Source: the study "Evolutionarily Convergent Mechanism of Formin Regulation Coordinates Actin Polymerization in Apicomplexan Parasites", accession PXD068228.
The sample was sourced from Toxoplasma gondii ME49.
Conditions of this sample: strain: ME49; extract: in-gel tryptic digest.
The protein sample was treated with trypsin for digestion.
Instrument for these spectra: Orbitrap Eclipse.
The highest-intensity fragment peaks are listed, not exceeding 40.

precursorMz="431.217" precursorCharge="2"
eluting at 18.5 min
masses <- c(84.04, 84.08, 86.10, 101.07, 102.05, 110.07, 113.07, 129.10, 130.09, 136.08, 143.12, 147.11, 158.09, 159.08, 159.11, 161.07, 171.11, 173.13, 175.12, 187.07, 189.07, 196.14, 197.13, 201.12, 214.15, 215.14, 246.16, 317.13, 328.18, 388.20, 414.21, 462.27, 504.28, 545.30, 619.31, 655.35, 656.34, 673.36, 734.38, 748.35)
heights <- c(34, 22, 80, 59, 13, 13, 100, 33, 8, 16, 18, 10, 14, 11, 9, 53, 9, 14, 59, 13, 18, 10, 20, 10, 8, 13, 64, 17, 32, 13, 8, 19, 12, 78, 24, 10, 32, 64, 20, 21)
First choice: GMQLGEAR, confident
Intensity explained: 63%
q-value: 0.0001
Source protein: peptidylprolyl isomerase (TGME49_285850, S8F5H8)
Location: 386-393
Protein's organism: Toxoplasma gondii
Observed mass: 860.419 Da
Order not fixed by the main ion series: G1-M2, L4-E6
Marked peaks:
84.04  E-H2O immonium
86.10  L/I immonium
101.07  Q immonium
102.05  E immonium
143.12  internal-LG-CO
158.09  y1-NH3
159.08  internal-GE-CO
161.07  a2
171.11  internal-LG
175.12  y1
187.07  internal-GE
189.07  b2
246.16  y2
317.13  b3
328.18  y6-H2O++
414.21  y4-H2O
545.30  y5
655.35  y6-H2O
656.34  y6-NH3
673.36  y6